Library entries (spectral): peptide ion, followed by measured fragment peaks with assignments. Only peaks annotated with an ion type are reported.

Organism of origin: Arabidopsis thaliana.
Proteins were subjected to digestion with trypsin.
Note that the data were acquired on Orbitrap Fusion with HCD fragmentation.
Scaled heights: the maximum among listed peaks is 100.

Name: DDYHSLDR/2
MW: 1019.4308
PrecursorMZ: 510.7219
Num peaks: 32
86.096 2 imm(L/I)
88.039 2 a1
110.071 61 imm(H)
112.087 4 imm(R-NH3)
136.075 54 imm(Y)
158.092 4 y1-NH3
175.119 36 y1
203.066 7 a2
225.098 3 int(HS)
231.061 9 b2
273.132 6 int(YH-CO)
290.146 3 y2
301.129 16 int(YH)
305.158 21 y5-H2O++
314.164 72 y5++
338.181 2 int(HSL)
386.690 12 y6-H2O++
395.696 34 y6++
403.231 13 y3
444.205 2 y7-H2O++
453.209 18 y7++
472.250 4 y4-H2O
473.237 3 y4-NH3
490.261 100 y4
501.717 17 prec-H2O++
502.208 7 prec-NH3++
503.187 10 a4
531.182 8 b4
600.208 3 b5-H2O
609.307 5 y5-H2O
627.320 54 y5
790.384 9 y6
Confidence: 0.99

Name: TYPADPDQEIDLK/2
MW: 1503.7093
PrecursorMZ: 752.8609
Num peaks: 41
101.070 2 imm(Q)
129.102 6 y1-H2O
130.086 3 y1-NH3
136.075 9 imm(Y)
141.102 21 int(PA-CO)
147.112 9 y1
169.097 23 int(PA)
237.123 93 a2
242.187 3 y2-H2O
260.197 26 y2
265.118 14 b2
284.124 73 int(PAD)
328.113 2 int(DPD)
341.145 5 int(PDQ)
362.172 2 b3
375.224 9 y3
456.170 2 int(DPDQ)
470.188 9 int(PDQE)
479.248 10 y8++
486.221 2 int(DQEI)
488.309 8 y4
496.203 6 int(PADPD)
536.760 9 y9++
583.268 5 int(PDQEI)
611.801 3 y11-H2O++
617.347 6 y5
620.805 85 y11++
624.261 4 int(PADPDQ)
698.297 20 int(PDQEID)
702.335 3 y12++
727.395 2 y6-H2O
728.377 3 y6-NH3
745.407 12 y6
860.430 8 y7
939.483 3 y8-H2O
957.486 100 y8
1054.503 2 y9-H2O
1055.493 2 y9-NH3
1072.511 41 y9
1143.549 30 y10
1240.600 43 y11
Confidence: 0.99